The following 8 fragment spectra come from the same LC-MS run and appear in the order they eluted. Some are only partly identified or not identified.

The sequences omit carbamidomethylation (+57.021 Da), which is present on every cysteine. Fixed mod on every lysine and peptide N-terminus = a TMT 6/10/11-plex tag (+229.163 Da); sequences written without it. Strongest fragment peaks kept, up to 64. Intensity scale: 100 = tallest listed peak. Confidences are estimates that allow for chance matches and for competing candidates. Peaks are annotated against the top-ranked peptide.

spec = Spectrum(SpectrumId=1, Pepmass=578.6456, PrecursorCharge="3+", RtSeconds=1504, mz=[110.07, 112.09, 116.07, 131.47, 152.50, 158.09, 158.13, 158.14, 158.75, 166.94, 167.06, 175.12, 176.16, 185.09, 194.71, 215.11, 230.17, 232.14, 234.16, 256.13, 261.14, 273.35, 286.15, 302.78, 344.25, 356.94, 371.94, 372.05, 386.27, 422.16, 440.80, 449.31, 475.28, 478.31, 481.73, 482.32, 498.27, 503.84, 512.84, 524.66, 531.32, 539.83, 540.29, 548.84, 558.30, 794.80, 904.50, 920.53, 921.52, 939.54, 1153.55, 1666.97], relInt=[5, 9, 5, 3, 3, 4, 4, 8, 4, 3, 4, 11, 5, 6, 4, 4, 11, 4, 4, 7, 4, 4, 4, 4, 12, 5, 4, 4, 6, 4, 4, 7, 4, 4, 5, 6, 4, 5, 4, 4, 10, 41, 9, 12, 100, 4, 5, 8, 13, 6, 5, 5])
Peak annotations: 175.12 y1+ +R, 232.14 y2+ +G, 558.30 y6+, 386.27 b1+ +R, 440.80 b3++ +HK, 158.09 y1-NH3+, 215.11 y2-NH3+, 286.15 y3-NH3+, 540.29 y6-H2O+, 482.32 b4-H3PO4++, 539.83 b5-H3PO4++, 185.09 PS internal, 256.13 PSA internal, 110.07 imm H, 112.09 imm R-NH3, 230.17 cleaved tag
Peptide call: RHKT(ph)DPSAAGR
Estimated confidence: high
Modifications: phosphorylation on T4; Calculated mass: 1732.9140 Da; Neutral mass: 1732.915 Da

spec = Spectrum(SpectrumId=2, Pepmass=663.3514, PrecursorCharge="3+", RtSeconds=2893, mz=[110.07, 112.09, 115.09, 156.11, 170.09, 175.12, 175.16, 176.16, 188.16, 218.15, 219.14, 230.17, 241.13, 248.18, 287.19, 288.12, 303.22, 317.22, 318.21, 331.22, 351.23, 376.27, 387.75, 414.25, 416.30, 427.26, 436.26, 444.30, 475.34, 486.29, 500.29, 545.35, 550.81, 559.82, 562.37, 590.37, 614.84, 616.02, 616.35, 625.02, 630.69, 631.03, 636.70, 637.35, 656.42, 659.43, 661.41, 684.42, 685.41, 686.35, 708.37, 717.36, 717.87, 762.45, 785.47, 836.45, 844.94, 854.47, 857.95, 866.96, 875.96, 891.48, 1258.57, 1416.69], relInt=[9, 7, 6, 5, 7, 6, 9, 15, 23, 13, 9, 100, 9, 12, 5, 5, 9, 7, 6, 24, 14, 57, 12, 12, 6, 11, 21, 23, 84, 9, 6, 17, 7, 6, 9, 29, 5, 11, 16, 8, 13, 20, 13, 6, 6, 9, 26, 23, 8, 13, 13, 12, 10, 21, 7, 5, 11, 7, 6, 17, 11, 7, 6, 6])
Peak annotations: 376.27 y1+ +K, 475.34 y2+ +V, 590.37 y3+ +D, 661.41 y4+ +A, 762.45 y5+ +T, 331.22 b1+ +T, 444.30 b2+ +L, 545.35 b3+ +T, 351.23 b4++ +R, 684.42 b4-NH3+, 785.47 b5-NH3+, 436.26 b6-H3PO4++, 500.29 b7-H3PO4++, 708.37 b11-H3PO4++, 303.22 a1+, 416.30 a2+, 630.69 precursor-H3PO4+++, 288.12 TAD internal, 112.09 imm R-NH3, 230.17 cleaved tag, 631.03 precursor-H3PO4+++ iso1
Peptide call: TLTRTS(ph)QETADVK
Estimated confidence: fairly high
Close rivals: TLTRT(ph)SQETADVK (very low)
Localization is not certain.
Modifications: phosphorylation on S6; Calculated mass: 1987.0393 Da; Neutral mass: 1987.032 Da

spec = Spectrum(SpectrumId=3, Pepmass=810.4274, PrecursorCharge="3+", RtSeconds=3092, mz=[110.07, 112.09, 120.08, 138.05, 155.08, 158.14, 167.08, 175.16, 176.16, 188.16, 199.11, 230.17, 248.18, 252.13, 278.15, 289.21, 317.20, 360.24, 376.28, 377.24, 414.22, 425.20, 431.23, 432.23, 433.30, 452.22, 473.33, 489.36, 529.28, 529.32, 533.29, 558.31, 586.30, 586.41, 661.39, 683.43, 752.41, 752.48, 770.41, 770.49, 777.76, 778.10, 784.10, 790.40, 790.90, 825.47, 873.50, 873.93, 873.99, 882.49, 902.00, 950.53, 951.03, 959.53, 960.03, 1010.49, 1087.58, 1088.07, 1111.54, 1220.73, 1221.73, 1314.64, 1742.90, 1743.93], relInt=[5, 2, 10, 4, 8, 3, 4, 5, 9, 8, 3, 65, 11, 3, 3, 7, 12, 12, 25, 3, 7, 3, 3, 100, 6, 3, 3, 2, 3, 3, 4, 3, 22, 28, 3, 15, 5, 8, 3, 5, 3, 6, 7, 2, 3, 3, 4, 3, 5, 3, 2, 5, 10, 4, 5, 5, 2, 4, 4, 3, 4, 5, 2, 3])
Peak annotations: 376.28 y1+ +K, 489.36 y2+ +L, 586.41 y3+ +P, 317.20 b1+ +S, 432.23 b2+ +D, 529.28 b3+ +P, 586.30 b4+ +G, 1010.49 b8+, 1111.54 b9+ +T, 790.40 b13++, 752.48 y5-H3PO4+, 1220.73 y9-H3PO4+, 661.39 y10-H3PO4++, 902.00 y15-H3PO4++, 950.53 y16-H3PO4++, 414.22 b2-H2O+, 289.21 a1+, 558.31 a4+, 777.76 precursor-H3PO4+++, 155.08 PG internal, 199.11 PT internal, 252.13 PGP internal, 425.20 PPTE internal, 112.09 imm R-NH3, 230.17 cleaved tag, 778.10 precursor-H3PO4+++ iso1, 790.90 b13++ iso1, 951.03 y16-H3PO4++ iso1, 1221.73 y9-H3PO4+ iso1
Peptide call: SDPGPPTETPSQRPS(ph)PLK
Estimated confidence: medium
Close rivals: SDPGPPTETPS(ph)QRPSPLK (very low)
Localization is not certain.
Neutral mass: 2428.260 Da

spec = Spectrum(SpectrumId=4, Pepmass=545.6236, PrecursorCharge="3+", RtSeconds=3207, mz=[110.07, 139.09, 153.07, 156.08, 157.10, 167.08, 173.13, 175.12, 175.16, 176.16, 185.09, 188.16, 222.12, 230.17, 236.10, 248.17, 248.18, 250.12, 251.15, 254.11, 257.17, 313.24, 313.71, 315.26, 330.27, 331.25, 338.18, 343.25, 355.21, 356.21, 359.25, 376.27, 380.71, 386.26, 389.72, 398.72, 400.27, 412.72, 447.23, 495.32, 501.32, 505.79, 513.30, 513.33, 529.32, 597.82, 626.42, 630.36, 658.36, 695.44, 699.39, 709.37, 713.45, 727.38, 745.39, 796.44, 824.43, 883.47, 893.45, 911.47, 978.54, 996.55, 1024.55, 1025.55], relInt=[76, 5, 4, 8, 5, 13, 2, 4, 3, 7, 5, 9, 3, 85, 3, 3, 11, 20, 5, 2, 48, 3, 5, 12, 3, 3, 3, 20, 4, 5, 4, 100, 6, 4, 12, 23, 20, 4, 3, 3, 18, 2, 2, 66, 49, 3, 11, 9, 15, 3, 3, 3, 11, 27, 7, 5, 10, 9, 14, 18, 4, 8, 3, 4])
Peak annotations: 376.27 y1+ +K, 513.33 y2+ +H, 257.17 y2++, 626.42 y3+ +L, 313.71 y3++, 713.45 y4+ +S, 343.25 b1+ +L, 400.27 b2+ +G, 529.32 b3+ +E, 658.36 b4+ +E, 359.25 y1-NH3+, 495.32 y2-H2O+, 695.44 y4-H2O+, 597.82 y9-H3PO4++, 727.38 b5-H3PO4+, 824.43 b6-H3PO4+, 911.47 b7-H3PO4+, 1024.55 b8-H3PO4+, 315.26 a1+, 501.32 a3+, 630.36 a4+, 157.10 PS-CO internal, 167.08 PS-H2O internal, 185.09 PS internal, 251.15 LH internal, 338.18 SLH internal, 110.07 imm H, 230.17 cleaved tag, 1025.55 b8-H3PO4+ iso1
Peptide call: LGEES(ph)PSLHK
Estimated confidence: fairly high
Close rivals: LGEESPS(ph)LHK (very low)
Localization is not certain.
Modifications: phosphorylation on S5; Calculated mass: 1633.8482 Da; Neutral mass: 1633.849 Da

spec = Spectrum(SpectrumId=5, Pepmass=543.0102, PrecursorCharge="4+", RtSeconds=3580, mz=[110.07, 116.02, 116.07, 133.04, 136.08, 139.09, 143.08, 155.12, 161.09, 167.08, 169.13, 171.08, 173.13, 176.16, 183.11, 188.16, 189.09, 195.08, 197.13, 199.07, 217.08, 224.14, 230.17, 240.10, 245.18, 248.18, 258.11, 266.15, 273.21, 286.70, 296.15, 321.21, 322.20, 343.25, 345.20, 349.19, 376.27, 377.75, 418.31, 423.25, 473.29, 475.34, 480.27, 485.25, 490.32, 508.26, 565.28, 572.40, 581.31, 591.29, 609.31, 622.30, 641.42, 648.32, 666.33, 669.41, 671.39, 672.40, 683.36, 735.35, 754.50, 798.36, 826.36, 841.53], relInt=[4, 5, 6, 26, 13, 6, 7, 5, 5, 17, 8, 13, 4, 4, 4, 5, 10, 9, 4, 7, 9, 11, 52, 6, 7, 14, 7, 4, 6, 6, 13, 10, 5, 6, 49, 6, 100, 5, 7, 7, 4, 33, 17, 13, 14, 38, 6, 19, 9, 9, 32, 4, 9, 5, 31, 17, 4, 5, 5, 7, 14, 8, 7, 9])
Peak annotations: 376.27 y1+ +K, 475.34 y2+ +V, 572.40 y3+ +P, 286.70 y3++, 345.20 b1+ +D, 508.26 b2+ +Y, 609.31 b3+ +T, 666.33 b4+ +G, 826.36 b5+ +C, 641.42 y4-H3PO4+, 321.21 y4-H3PO4++, 754.50 y5-H3PO4+, 377.75 y5-H3PO4++, 841.53 y6-H3PO4+, 591.29 b3-H2O+, 648.32 b4-H2O+, 480.27 a2+, 581.31 a3+, 798.36 a5+, 161.09 ST-CO internal, 169.13 PV-CO internal, 171.08 ST-H2O internal, 189.09 ST internal, 197.13 PV internal, 199.07 SE-H2O internal, 217.08 SE internal, 133.04 imm C(cam), 136.08 imm Y, 230.17 cleaved tag
Peptide call: DYTGCSTSESLS(ph)PVK
Estimated confidence: high
Modifications: phosphorylation on S12; Calculated mass: 2168.0114 Da; Neutral mass: 2168.012 Da

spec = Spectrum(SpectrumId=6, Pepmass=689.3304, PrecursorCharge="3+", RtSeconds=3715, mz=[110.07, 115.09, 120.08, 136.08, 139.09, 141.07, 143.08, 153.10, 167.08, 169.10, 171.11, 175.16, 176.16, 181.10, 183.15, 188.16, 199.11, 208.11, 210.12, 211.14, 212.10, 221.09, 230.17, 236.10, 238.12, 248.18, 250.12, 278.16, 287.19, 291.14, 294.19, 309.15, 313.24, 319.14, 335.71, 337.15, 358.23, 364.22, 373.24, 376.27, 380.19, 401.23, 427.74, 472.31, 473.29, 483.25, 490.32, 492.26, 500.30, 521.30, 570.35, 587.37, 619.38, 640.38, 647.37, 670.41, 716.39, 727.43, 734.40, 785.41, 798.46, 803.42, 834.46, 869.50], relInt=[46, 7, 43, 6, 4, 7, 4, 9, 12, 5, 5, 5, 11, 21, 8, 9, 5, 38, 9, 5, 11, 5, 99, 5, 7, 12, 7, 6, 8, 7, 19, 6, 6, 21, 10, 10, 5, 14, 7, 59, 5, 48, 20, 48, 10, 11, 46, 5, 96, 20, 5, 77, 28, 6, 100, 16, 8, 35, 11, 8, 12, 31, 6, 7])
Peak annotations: 376.27 y1+ +K, 490.32 y2+ +N, 587.37 y3+ +P, 294.19 y3++, 287.19 b1+ +G, 401.23 b2+ +N, 500.30 b3+ +V, 647.37 b4+ +F, 734.40 b5+ +S, 473.29 y2-NH3+, 570.35 y3-NH3+, 670.41 y4-H3PO4+, 335.71 y4-H3PO4++, 727.43 y5-H3PO4+, 364.22 y5-H3PO4++, 798.46 y6-H3PO4+, 869.50 y7-H3PO4+, 716.39 b5-H2O+, 803.42 b6-H3PO4+, 373.24 a2+, 472.31 a3+, 619.38 a4+, 115.09 AA-CO internal, 143.08 AA internal, 171.11 PT-CO internal, 181.10 PT-H2O internal, 199.11 PT internal, 212.10 PN internal, 120.08 imm F, 230.17 cleaved tag
Peptide call: GNVFSS(ph)PTAAGT(ph)PNK
Estimated confidence: fairly high
Modifications: phosphorylation on S6 and phosphorylation on T12; Calculated mass: 2064.9688 Da; Neutral mass: 2064.969 Da

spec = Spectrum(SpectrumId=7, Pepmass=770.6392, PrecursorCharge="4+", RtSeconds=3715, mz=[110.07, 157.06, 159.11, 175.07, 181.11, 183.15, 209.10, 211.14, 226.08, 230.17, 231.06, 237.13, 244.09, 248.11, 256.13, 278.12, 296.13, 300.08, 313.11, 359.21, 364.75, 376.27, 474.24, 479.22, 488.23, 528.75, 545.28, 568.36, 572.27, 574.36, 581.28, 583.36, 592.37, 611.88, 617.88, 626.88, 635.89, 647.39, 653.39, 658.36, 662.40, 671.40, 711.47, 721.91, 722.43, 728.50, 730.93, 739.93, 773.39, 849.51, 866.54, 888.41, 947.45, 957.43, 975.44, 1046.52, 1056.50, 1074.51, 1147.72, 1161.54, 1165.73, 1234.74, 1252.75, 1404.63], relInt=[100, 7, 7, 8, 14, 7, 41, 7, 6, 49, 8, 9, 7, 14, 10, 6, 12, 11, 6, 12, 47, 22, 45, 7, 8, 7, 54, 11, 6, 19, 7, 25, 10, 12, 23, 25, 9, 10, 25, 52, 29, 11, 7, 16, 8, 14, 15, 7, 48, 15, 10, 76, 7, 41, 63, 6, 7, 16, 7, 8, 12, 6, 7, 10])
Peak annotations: 376.27 y1+ +K, 728.50 y4+ +PVR, 364.75 y4++, 592.37 y9++, 359.21 b1+ +E, 474.24 b2+ +D, 545.28 b3+ +A, 658.36 b4+ +L, 773.39 b5+ +D, 888.41 b6+ +D, 975.44 b7+ +S, 1074.51 b8+ +V, 1161.54 b9+ +S, 711.47 y4-NH3+, 1165.73 y9-H2O+, 583.36 y9-H2O++, 1252.75 y10-H3PO4+, 626.88 y10-H3PO4++, 662.40 y11-H3PO4++, 730.93 y12-H3PO4++, 957.43 b7-H2O+, 1056.50 b8-H2O+, 1404.63 b12-H2O+, 947.45 a7+, 1046.52 a8+, 157.06 SS-H2O internal, 175.07 SS internal, 181.11 HA-CO internal, 183.15 PL-CO internal, 209.10 HA internal, 211.14 PL internal, 231.06 DD internal, 237.13 VH internal, 110.07 imm H, 230.17 cleaved tag
Peptide call: EDALDDSVSSSSVHAS(ph)PLASSPVRK
Estimated confidence: medium
Close rivals: EDALDDSVSSSSVHASPLASS(ph)PVRK (very low)
Localization is not certain.
Neutral mass: 3078.528 Da

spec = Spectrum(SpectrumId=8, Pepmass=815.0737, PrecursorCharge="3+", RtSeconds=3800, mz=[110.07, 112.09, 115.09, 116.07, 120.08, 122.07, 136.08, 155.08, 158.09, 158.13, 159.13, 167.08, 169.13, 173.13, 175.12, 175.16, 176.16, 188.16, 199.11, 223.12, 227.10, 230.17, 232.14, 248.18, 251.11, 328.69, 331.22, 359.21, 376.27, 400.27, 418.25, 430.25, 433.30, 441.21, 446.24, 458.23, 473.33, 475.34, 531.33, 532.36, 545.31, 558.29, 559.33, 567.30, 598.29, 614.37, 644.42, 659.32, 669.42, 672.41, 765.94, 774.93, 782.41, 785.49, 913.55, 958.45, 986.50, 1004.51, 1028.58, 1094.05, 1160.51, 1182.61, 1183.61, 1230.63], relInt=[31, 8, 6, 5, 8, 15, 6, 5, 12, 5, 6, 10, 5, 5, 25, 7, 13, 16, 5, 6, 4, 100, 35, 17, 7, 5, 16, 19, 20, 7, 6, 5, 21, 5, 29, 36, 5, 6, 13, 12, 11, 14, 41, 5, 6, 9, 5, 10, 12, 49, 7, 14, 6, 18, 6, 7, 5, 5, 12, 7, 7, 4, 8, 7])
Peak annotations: 175.12 y1+ +R, 232.14 y2+ +G, 458.23 y4+ +PE, 359.21 b1+ +E, 446.24 b2+ +S, 559.33 b3+ +L, 672.41 b4+ +L, 785.49 b5+ +L, 913.55 b6+ +Q, 1028.58 b7+ +D, 1230.63 b9+ +SD, 158.09 y1-NH3+, 441.21 y4-NH3+, 598.29 y6-H3PO4+, 558.29 y8-H3PO4++, 659.32 y10-H3PO4++, 331.22 a1+, 418.25 a2+, 531.33 a3+, 644.42 a4+, 782.41 precursor-H3PO4+++, 199.11 PE-CO internal, 227.10 PE internal, 112.09 imm R-NH3, 230.17 cleaved tag
Peptide call: ESLLLQDSDCKAS(ph)PEGR
Estimated confidence: fairly high
Modifications: phosphorylation on S13; Calculated mass: 2442.1868 Da; Neutral mass: 2442.199 Da

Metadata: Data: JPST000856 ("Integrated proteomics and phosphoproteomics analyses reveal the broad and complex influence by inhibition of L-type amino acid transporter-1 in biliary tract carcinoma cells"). Sample species: Homo sapiens. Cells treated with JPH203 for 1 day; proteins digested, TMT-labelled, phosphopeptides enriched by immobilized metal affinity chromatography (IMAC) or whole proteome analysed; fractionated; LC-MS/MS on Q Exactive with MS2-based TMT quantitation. Sample conditions: strain: KKU-100; material: biliary tract cancer cells; extract: IMAC phosphopeptide enrichment. Enzyme: trypsin. Acquisition was done on Q Exactive.